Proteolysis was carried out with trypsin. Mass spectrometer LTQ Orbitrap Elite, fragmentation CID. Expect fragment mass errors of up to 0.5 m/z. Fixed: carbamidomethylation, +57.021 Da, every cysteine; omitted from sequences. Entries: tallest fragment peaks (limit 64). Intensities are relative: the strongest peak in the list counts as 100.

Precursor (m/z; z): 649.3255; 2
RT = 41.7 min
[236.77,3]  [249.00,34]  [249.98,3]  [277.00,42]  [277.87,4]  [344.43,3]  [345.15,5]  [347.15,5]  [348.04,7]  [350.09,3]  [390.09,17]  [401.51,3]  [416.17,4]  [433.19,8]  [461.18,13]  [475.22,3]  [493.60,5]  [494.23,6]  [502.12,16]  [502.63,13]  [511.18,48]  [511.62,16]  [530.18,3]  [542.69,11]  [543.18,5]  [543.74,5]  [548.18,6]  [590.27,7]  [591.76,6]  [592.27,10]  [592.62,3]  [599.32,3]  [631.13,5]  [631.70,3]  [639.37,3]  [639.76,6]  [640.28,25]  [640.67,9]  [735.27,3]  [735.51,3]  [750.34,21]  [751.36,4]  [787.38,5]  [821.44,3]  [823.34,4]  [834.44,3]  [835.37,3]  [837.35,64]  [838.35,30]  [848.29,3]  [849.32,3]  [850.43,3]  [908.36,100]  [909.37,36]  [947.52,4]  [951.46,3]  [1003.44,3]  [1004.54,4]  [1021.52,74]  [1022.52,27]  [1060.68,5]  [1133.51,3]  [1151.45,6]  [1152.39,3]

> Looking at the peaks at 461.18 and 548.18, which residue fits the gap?
Taking the difference yields 87.00, in agreement with serine (S), residue mass 87.03.

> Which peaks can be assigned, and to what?
347.15  y3 +SLK
475.22  y4 +Q
590.27  y5 +D
750.34  y6 +C
837.35  y7 +S
908.36  y8 +A
1021.52  y9 +I
511.18  y9^2
277.00  b2 +YL
390.09  b3 +I
461.18  b4 +A
548.18  b5 +S
823.34  b7 +CD
951.46  b8 +Q
1151.45  b10 +SL
1003.44  y9-H2O
502.12  y9-H2O^2
530.18  b5-H2O
1133.51  b10-H2O
249.00  a2
433.19  a4
640.28  precursor-H2O^2
751.36  y6 isotope
838.35  y7 isotope
909.37  y8 isotope
1022.52  y9 isotope
1152.39  b10 isotope

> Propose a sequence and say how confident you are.
YLIASCDQSLK
Match confidence: high

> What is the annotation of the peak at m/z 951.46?
It is b8 at m/z 951.46: the first 8 residues (YLIASCDQ), charge 1+.

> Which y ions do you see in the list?
y3, y4, y5, y6, y7, y8 and y9.

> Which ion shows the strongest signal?
Ion: y8. m/z: 908.36. Corresponds to the last 8 residues (ASCDQSLK), charge 1+.